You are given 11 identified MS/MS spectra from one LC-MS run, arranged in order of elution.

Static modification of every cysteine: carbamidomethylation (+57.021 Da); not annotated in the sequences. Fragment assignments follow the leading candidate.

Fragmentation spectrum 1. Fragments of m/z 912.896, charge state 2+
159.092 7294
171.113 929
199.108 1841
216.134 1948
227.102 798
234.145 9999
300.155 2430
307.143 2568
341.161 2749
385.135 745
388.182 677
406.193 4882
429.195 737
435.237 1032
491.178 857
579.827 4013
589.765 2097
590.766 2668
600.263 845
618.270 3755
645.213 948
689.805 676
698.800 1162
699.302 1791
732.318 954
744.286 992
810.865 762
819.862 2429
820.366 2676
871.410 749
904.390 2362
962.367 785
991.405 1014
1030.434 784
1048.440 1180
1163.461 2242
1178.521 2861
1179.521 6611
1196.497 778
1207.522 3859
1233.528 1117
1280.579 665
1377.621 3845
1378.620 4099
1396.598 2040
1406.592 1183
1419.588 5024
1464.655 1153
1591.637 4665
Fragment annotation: y2 +SK 234.15, y4 +GD 406.19, y6 +PD 618.27, y7 +N 732.32, y9 +CR 1048.44, y12 +SNF 1396.60, y12 2+ 698.80, y14 2+ +LE 819.86, b3 +ADL 300.16, b4 +E 429.20, b10 1207.52, b12 +PD 1419.59, b14 +GD 1591.64, y2-H2O 216.13, y4-H2O 388.18, y6-H2O 600.26, y9-H2O 1030.43, y12-H2O 2+ 689.81, y14-H2O 2+ 810.87, a10 1179.52, precursor-NH3 2+ 904.39, int(PDGD) 385.14, y12 2+ 13C 699.30, y14 2+ 13C 820.37
Sequence: ADLESNFCRNPDGDSK (98%)
PTMs: only the fixed ones
Formula: C73H113N23O30S
Share of listed intensity explained: 56%
Bond coverage: 8 of 15

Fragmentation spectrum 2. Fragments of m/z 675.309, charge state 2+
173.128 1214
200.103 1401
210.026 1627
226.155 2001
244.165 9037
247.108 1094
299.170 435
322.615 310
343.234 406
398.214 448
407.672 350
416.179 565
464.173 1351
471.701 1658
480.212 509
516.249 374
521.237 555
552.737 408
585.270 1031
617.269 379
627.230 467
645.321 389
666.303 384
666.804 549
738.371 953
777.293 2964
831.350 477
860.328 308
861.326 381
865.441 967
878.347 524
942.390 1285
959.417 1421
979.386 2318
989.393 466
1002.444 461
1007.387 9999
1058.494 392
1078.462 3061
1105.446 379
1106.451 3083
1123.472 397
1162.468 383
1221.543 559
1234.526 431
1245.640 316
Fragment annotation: y2 +PK 244.17, y3 +V 343.23, b6 777.29, b7 +T 878.35, b8 +E 1007.39, b9 +V 1106.45, y2-H2O 226.16, y7-NH3 831.35, y7-NH3 2+ 416.18, y10-NH3 1221.54, b7-H2O 860.33, b7-NH3 861.33, b8-H2O 989.39, a8 979.39, a9 1078.46, precursor-H2O 2+ 666.30, precursor-NH3 2+ 666.80
Sequence: (pyro)-QRFSCDTEVPK (90%)
PTMs: cyclisation to pyroglutamate on the N-terminus
Formula: C57H88N16O20S
Share of listed intensity explained: 63%
Bond coverage: 4 of 10

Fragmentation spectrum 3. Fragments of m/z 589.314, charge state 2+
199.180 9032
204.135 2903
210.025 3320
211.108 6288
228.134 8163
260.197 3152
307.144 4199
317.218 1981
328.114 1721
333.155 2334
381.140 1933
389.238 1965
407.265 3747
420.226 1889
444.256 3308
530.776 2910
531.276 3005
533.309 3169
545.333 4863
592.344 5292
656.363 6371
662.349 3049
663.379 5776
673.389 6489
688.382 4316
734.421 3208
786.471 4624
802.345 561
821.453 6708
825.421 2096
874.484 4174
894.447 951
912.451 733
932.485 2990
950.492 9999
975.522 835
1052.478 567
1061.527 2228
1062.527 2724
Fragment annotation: y2 +LK 260.20, y3 +F 407.27, y5 +GQ 592.34, y6 +A 663.38, y7 +A 734.42, y8 +S 821.45, y9 +E 950.49, b2 +VQ 228.13, y9-H2O 932.49, y10-NH3 1061.53, y10-H2O 2+ 530.78, b2-NH3 211.11, int(GQF) 333.16, y10-H2O 2+ 13C 531.28, y10-NH3 13C 1062.53
Sequence: VQESAAGQFLK (99%)
PTMs: none
Formula: C52H84N14O17
Share of listed intensity explained: 48%
Bond coverage: 7 of 10
Another precursor seems to contribute: M(ox)GTSVMLPTAR (2+, m/z 590.30): y4 444.26, y6 688.38, y8 874.48, y9 975.52

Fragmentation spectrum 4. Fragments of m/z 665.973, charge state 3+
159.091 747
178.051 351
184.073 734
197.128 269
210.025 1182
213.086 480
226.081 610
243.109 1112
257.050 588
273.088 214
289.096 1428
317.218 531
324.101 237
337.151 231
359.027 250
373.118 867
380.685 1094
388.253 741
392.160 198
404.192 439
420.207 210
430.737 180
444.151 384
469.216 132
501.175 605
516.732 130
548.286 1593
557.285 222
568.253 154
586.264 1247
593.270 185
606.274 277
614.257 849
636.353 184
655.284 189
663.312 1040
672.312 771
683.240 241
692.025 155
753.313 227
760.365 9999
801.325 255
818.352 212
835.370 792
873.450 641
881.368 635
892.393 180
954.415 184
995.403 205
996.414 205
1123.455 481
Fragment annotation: y3 +GLK 317.22, y4 +A 388.25, y5 +C 548.29, y6 +D 663.31, y7 +P 760.37, y7 2+ 380.69, y8 +I 873.45, b2 +NQ 243.11, b4 +KW 557.29, b5 +D 672.31, b6 +Y 835.37, b7 +C 995.40, b8 +Q 1123.46, b2-NH3 226.08, b5-NH3 655.28, b6-NH3 818.35, int(PD) 213.09, int(CQ) 289.10, int(YC) 324.10, int(PDC) 373.12, int(PDCAG) 501.18, int(KWDY) 593.27, int(PDCAGL) 614.26, Imm-W 159.09, b7 13C 996.41
Sequence: NQKWDYCQIPDCAGLK (99%)
PTMs: only the fixed ones
Formula: C86H130N24O27S2
Share of listed intensity explained: 74%
Bond coverage: 11 of 15

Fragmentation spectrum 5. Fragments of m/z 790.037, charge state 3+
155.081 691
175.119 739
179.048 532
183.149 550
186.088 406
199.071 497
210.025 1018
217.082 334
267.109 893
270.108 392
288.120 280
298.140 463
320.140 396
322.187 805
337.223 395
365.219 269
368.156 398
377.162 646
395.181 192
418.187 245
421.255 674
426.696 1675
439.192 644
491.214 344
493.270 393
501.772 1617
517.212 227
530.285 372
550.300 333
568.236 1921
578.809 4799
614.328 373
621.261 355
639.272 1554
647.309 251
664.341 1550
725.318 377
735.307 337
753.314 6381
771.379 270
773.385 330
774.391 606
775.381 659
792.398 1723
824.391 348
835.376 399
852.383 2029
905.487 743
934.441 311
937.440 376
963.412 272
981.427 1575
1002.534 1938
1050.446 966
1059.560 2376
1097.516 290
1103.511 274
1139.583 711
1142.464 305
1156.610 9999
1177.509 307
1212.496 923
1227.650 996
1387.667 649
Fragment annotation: y1 +R 175.12, y2 +F 322.19, y3 +V 421.26, y4 +E 550.30, y5 +N 664.34, y6 +Q 792.40, y7 +L 905.49, y8 +P 1002.53, y8 2+ 501.77, y9 +G 1059.56, y9 2+ 530.29, y10 +P 1156.61, y10 2+ 578.81, y11 +A 1227.65, y11 2+ 614.33, y12 +C 1387.67, b2 +HE 267.11, b3 +T 368.16, b4 +A 439.19, b5 +E 568.24, b6 +A 639.27, b6 2+ 320.14, b7 +N 753.31, b7 2+ 377.16, b8 +V 852.38, b8 2+ 426.70, b9 +E 981.43, b9 2+ 491.21, b11 +CA 1212.50, y5-NH3 647.31, y6-H2O 774.39, y6-NH3 775.38, y10-NH3 1139.58, b6-H2O 621.26, b7-H2O 735.31, b8-NH3 2+ 418.19, b9-H2O 963.41, a7 725.32, a8 824.39, int(PG) 155.08, int(AN) 186.09, int(PGPL) 365.22
Sequence: HETAEANVECAPGPLQNEVFR (99%)
PTMs: only the fixed ones
Formula: C100H154N30O35S
Share of listed intensity explained: 86%
Bond coverage: 19 of 20

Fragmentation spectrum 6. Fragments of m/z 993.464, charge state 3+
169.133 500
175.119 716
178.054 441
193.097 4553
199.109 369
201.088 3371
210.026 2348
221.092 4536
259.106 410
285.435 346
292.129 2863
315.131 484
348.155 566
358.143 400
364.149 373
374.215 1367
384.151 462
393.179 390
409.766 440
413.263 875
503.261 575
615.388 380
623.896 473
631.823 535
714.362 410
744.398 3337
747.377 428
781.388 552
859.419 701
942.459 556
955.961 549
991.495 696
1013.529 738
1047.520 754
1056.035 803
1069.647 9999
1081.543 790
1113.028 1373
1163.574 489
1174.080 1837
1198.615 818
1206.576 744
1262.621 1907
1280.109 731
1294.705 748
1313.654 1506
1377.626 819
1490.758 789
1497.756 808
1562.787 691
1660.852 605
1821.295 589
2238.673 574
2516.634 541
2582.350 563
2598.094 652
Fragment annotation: y1 +R 175.12, y3 +AQ 374.22, y4 +E 503.26, y6 +QL 744.40, y7 +D 859.42, y10 +KQM(ox) 1262.62, y10 2+ 631.82, y11 +D 1377.63, y13 2+ +AL 781.39, y14 +V 1660.85, y16 2+ +SY 955.96, y17 2+ +A 991.50, y19 2+ +DQ 1113.03, b2 +GY 221.09, b3 +A 292.13, y8-CH4SO 942.46, y10-CH4SO 1198.62, y11-CH4SO 1313.65, a2 193.10, int(DQA) 315.13, int(AEF) 348.16, int(YAE) 364.15
Sequence: GYAEFSVDQASYVALDKQM(ox)DQLEAQR (99%)
PTMs: oxidation on M19
Formula: C128H196N34O46S
Share of listed intensity explained: 46%
Bond coverage: 14 of 25

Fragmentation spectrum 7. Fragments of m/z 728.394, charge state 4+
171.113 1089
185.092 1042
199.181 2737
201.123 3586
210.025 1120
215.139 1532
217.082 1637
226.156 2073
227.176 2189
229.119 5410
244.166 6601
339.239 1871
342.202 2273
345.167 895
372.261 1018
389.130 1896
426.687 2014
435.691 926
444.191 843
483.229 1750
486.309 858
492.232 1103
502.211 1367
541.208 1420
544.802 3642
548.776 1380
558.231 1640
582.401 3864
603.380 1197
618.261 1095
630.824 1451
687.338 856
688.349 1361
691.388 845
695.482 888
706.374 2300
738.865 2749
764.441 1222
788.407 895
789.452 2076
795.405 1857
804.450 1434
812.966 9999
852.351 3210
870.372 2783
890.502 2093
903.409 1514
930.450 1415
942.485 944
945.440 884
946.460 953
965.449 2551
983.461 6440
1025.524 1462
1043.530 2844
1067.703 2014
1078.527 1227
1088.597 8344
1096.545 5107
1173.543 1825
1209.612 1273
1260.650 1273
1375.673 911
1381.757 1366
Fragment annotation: y2 +PK 244.17, y3 +K 372.26, y5 +PL 582.40, y6 +I 695.48, y9 +PFK 1067.70, y13 2+ 764.44, y14 2+ +P 812.97, b2 +VE 229.12, b3 +I 342.20, b6 +VDM 687.34, b8 +TD 903.41, b11 +VNG 1173.54, y2-H2O 226.16, y14-NH3 2+ 804.45, a2 201.12, int(KIP) 339.24, int(PSMQ) 444.19, int(PFKI) 486.31, int(PSMQN) 558.23
Sequence: VEIVDMTDVNGIPSMQNPFKIPLKPK (90%)
PTMs: none
Formula: C131H216N32O38S2
Share of listed intensity explained: 36%
Bond coverage: 12 of 25
Another precursor seems to contribute: HPQEGSFSLLILLTDGDPTTGETNLKK (4+, m/z 728.63): y5 603.38, y7 789.45, b8 870.37, b9 983.46, y10 1088.60, b10 1096.55, y12 1260.65, y13 1375.67

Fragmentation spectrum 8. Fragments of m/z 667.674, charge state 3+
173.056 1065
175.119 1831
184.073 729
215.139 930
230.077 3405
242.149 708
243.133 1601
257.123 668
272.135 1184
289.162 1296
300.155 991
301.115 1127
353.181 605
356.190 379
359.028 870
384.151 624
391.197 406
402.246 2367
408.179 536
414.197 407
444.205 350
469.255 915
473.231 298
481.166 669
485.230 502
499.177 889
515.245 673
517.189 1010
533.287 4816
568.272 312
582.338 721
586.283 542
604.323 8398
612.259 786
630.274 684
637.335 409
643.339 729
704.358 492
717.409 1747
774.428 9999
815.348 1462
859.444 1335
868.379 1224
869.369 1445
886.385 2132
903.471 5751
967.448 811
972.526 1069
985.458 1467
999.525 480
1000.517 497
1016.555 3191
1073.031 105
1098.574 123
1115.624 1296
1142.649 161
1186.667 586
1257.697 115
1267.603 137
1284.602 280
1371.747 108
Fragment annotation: y1 +R 175.12, y2 +N 289.16, y3 +L 402.25, y4 +M 533.29, y5 +A 604.32, y6 +I 717.41, y7 +G 774.43, y8 +E 903.47, y9 +L 1016.56, y10 +V 1115.62, y11 +A 1186.67, y12 +A 1257.70, y13 +N 1371.75, b2 +DG 173.06, b3 +G 230.08, b4 +A 301.12, b6 +TD 517.19, b7 +I 630.27, b9 +NA 815.35, b10 +A 886.39, b11 +V 985.46, b14 +LEG 1284.60, y2-NH3 272.14, y9-NH3 999.53, b5-H2O 384.15, b6-H2O 499.18, b7-H2O 612.26, b10-H2O 868.38, b10-NH3 869.37, b11-H2O 967.45, int(LE-CO) 215.14, int(AAV) 242.15, int(LE) 243.13, int(NAA) 257.12, int(LEG) 300.16, int(NAAV) 356.19, int(DINA) 414.20
Sequence: DGGATDINAAVLEGIAMLNR (99%)
PTMs: none
Formula: C83H141N25O30S
Share of listed intensity explained: 84%
Bond coverage: 17 of 19

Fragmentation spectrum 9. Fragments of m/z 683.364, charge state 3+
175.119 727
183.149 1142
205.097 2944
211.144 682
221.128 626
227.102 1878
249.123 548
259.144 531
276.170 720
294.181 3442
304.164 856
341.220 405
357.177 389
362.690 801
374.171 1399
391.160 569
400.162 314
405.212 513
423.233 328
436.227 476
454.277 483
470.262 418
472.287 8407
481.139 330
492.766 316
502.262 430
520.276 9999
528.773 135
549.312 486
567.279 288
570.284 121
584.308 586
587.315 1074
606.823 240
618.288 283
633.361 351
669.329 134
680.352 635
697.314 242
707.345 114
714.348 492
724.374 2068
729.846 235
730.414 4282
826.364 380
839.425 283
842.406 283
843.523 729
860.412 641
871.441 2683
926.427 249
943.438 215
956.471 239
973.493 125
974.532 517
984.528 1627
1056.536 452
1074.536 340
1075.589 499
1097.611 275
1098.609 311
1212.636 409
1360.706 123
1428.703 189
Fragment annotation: y2 +FK 294.18, y4 +PE 520.28, y5 +I 633.36, y6 +P 730.41, y8 +ML 974.53, y9 +T 1075.59, b3 +LNL 341.22, b4 +E 470.26, b5 +N 584.31, b7 +FE 860.41, b8 +I 973.49, b9 +T 1074.54, y2-H2O 276.17, y3-H2O 405.21, y4-H2O 502.26, y12-NH3 2+ 724.37, b5-NH3 567.28, b6-NH3 714.35, b7-H2O 842.41, b8-NH3 956.47, b9-H2O 1056.54, int(LP-CO) 183.15, int(LP) 211.14, int(PE) 227.10, int(NLE) 357.18, int(PEF) 374.17, int(ENF) 391.16
Sequence: LNLENFEITMLPIPEFK (99%)
PTMs: none
Formula: C96H150N20O27S
Share of listed intensity explained: 53%
Bond coverage: 10 of 16

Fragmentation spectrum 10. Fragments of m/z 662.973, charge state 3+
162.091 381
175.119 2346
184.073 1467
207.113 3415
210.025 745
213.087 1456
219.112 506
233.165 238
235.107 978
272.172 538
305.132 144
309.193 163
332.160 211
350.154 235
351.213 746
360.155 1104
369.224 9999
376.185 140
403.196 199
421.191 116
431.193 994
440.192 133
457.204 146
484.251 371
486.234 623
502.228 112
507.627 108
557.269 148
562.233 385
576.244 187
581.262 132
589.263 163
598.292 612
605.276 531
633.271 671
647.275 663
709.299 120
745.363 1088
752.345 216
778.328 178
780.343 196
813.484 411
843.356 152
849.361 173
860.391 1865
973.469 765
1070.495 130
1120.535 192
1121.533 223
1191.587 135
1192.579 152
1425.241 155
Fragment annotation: y1 +R 175.12, y2 +P 272.17, y3 +P 369.22, y4 +D 484.25, y5 +N 598.29, y6 +F 745.36, y7 +D 860.39, y8 +L 973.47, y9 +F 1120.54, y10 +A 1191.59, b2 +SF 235.11, b3 +P 332.16, y3-H2O 351.21, y5-NH3 581.26, y7-NH3 843.36, b5-H2O 576.24, b6-H2O 647.28, b7-H2O 778.33, b8-H2O 849.36, a2 207.11, int(PD) 213.09, int(FA) 219.11, int(FAM) 350.15, int(FPD) 360.16, int(FLD) 376.19, int(FAMA) 421.19, int(PDFA) 431.19, int(PDFAM) 562.23, int(PDFAMA) 633.27, y9 13C 1121.53
Sequence: SFPDFAMAFLDFNDPPR (99%)
PTMs: none
Formula: C93H127N21O26S
Share of listed intensity explained: 82%
Bond coverage: 12 of 16

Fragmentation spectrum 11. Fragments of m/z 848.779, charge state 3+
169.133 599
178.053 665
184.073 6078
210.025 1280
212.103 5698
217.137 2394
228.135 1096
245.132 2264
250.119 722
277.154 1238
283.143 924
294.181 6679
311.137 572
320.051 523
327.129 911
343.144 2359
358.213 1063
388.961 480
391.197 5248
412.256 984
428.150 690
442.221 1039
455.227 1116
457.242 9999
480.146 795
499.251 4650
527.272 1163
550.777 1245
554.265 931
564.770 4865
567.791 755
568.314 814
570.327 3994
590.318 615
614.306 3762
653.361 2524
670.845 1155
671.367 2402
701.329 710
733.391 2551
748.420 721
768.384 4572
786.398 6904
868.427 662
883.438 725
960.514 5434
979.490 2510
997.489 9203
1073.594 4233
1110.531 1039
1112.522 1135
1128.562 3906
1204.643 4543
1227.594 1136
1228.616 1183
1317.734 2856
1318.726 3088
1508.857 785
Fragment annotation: y2 +FK 294.18, y3 +Y 457.24, y4 +L 570.33, y5 +Y 733.39, y7 +LN 960.51, y8 +L 1073.59, y9 +M 1204.64, y10 +L 1317.73, b6 671.37, b7 +D 786.40, b8 +P 883.44, b8 2+ 442.22, b9 +N 997.49, b9 2+ 499.25, b10 2+ +M 564.77, b11 +V 1227.59, b11 2+ 614.31, b12 2+ +L 670.85, y2-NH3 277.15, b6-H2O 653.36, b7-H2O 768.38, b9-H2O 979.49, b10-H2O 1110.53, int(PN) 212.10, int(LM-CO) 217.14, int(LN) 228.14, int(LM) 245.13, int(YF-CO) 283.14, int(YF) 311.14, int(DPN) 327.13, int(PNM) 343.14, int(LML) 358.21, int(LNY) 391.20, y10 13C 1318.73
Sequence: ESLKNVDPNMVLMLLNYLYFK (99%)
PTMs: none
Formula: C118H186N26O32S2
Share of listed intensity explained: 80%
Bond coverage: 13 of 20

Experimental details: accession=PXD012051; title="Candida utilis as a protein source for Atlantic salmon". The sample originates from Salmo salar. Enzyme used for proteolysis: trypsin. Instrument used: Q Exactive.